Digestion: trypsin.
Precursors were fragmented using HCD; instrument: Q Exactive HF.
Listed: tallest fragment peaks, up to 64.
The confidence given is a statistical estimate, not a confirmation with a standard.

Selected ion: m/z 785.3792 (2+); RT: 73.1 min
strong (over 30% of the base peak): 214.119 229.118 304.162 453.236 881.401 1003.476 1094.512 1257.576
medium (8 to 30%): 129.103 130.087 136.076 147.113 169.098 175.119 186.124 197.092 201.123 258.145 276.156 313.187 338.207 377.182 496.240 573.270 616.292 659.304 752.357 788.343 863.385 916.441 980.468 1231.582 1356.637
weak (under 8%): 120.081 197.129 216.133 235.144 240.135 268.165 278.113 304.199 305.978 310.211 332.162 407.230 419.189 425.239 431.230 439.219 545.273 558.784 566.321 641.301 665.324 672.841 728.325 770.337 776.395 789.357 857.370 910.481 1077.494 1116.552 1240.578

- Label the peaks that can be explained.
  175.119	y(1) +R
304.162	y(2) +E
419.189	y(3) +D
665.324	y(5) +FV
752.357	y(6) +S
881.401	y(7) +E
980.468	y(8) +V
1094.512	y(9) +N
1257.576	y(10) +Y
1356.637	y(11) +V
214.119	b(2) +VN
313.187	b(3) +V
863.385	y(7)-18
1077.494	y(9)-17
197.092	b(2)-17
573.270	b(5)-17
186.124	a(2)
201.123	VE-28 internal
229.118	VE internal
278.113	YN internal
377.182	NVY internal
120.081	imm. F
136.076	imm. Y

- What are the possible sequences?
  VNVYNVESFVDER
Confidence in the match: 99%
Other possibilities: nothing close

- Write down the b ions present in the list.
  b2 and b3.